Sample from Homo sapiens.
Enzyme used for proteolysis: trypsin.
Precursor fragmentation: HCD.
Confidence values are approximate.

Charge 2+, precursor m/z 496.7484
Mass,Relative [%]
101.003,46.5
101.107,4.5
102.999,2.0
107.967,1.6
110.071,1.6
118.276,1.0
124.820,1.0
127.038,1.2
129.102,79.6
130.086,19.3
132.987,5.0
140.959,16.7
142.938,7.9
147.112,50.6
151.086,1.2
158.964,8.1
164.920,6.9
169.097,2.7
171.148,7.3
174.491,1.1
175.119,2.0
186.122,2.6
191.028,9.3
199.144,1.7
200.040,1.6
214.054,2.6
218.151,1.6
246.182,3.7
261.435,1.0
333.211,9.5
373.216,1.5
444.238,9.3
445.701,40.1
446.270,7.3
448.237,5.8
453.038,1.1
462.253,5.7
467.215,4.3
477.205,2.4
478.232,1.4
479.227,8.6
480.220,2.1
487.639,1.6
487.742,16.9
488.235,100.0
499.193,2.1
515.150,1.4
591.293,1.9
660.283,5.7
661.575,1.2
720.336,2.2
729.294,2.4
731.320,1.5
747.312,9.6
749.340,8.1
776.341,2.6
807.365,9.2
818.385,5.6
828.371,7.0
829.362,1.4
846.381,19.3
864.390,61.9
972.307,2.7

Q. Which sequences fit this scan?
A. KGSEQ(+0.98)ESVK (confidence 99%)

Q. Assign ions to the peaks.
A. y1 +K at 147.112, y2 +V at 246.182, y3 +S at 333.211, y4 +E at 462.253, y5 +Q(+0.98) at 591.293, y6 +E at 720.336, y7 +S at 807.365, y8 +G at 864.390, b2 +KG at 186.122, b6 at 660.283, b7 +S at 747.312, b8 +V at 846.381, y1-H2O at 129.102, y1-NH3 at 130.086, y4-H2O at 444.238, b2-NH3 at 169.097, b7-H2O at 729.294, b8-H2O at 828.371, b8-NH3 at 829.362, a1 at 101.107, a8 at 818.385, precursor-H2O 2+ at 487.742, precursor-NH3 2+ at 488.235

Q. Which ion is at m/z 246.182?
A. That peak, m/z 246.182, is y2: the last 2 residues (VK), charge 1+.